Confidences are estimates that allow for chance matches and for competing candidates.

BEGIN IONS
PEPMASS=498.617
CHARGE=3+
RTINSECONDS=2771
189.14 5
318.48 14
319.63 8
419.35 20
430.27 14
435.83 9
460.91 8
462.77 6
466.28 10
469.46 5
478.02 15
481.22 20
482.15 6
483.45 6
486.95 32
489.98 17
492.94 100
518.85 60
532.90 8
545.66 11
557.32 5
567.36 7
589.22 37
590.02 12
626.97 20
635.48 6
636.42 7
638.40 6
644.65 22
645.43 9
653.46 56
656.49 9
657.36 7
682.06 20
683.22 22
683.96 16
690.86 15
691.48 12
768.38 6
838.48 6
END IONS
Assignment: KLDEAVAEAHLGKL (very high)
Modified residues: none
Matched intensity: 38%
Backbone bonds with an ion: 8 of 13
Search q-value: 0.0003
Source protein: Adenosylhomocysteinase (AHCY, P23526)
Residues: 389-402
Measured neutral mass: 1492.829 Da
Peptide ends: one end was not made by the enzyme
Order not fixed by the main ion series: D3-A5, A7-A9, G12-K13
Matched peaks:
  492.94 prec-H2O+++
  589.22 b11++
  683.22 y13++
  682.06 b13++
  626.97 y12++
  430.27 y4
  656.49 b6
  532.90 b10++
  567.36 y5
  838.48 y8
  557.32 b5
  469.46 y9++

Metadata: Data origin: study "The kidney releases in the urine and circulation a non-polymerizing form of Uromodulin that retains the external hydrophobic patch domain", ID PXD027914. Derived from Homo sapiens. The sample: method: Orbitrap Fusion Lumos, chymotrypsin digest, CID. The enzyme used for digestion was chymotrypsin. Method used for fragmentation: CID. The fragment scans are low resolution (about ±0.5 m/z).